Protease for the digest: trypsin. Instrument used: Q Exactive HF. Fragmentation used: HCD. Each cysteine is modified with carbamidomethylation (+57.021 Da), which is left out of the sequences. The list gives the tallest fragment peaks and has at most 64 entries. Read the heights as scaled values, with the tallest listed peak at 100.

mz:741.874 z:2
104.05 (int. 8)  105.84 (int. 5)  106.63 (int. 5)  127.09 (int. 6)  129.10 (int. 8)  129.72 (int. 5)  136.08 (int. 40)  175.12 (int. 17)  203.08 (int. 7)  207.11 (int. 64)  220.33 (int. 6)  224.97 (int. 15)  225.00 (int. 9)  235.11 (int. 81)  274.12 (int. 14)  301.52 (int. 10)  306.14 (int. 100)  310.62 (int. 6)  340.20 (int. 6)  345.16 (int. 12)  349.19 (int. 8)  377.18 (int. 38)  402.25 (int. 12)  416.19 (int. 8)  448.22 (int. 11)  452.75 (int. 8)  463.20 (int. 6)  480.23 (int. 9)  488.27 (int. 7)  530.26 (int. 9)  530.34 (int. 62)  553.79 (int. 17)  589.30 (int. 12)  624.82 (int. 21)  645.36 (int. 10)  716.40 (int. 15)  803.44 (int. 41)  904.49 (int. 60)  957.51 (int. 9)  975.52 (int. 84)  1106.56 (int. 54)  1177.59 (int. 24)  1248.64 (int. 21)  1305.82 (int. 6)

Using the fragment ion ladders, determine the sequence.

Precursor m/z = 741.874, charge = 2+, neutral mass = 1481.733 Da.

The y series goes from the C-terminus, and its starting value is water plus a proton (19.018):
y1 175.12: +156.10 = R
y(n) 402.25: +227.13 = a gap (could be A + R, or L/I + N, or Q + V, in either order)
y(n) 530.34: +128.09 = K
y(n) 645.36: +115.02 = D
y(n) 716.40: +71.04 = A
y(n) 803.44: +87.04 = S
y(n) 904.49: +101.05 = T
y(n) 975.52: +71.03 = A
y(n) 1106.56: +131.04 = M
y(n) 1177.59: +71.03 = A
y(n) 1248.64: +71.05 = A
Last y ion to MH+: 234.10 = a gap (could be A + Y, or F + S, or H + P, in either order)

Reading the b ions from the N-terminus, with a proton (1.007) as the start:
b2 235.11: +234.10 = a gap (could be A + Y, or F + S, or H + P, in either order)
b3 306.14: +71.03 = A
b4 377.18: +71.04 = A

Putting the steps together: [234.10 Da]AAMATSADK[227.13 Da]R. This is not a full sequence.

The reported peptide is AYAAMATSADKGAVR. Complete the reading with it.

Gap 234.10 -> AY (234.100)
Gap 227.13 -> GAV (227.127)
Whole peptide: calculated 1481.730 Da, measured 1481.733.

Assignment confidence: very high
Fragment matches: y1 at 175.12; y4 at 402.25; y5 at 530.34; y6 at 645.36; y7 at 716.40; y8 at 803.44; y9 at 904.49; y9^2 at 452.75; y10 at 975.52; y10^2 at 488.27; y11 at 1106.56; y11^2 at 553.79; y12 at 1177.59; y12^2 at 589.30; y13 at 1248.64; y13^2 at 624.82; b2 at 235.11; b3 at 306.14; b4 at 377.18; y10-H2O at 957.51; a2 at 207.11; a4 at 349.19; int. AM at 203.08; int. AAM at 274.12; int. AAMA at 345.16; immonium M at 104.05; immonium Y at 136.08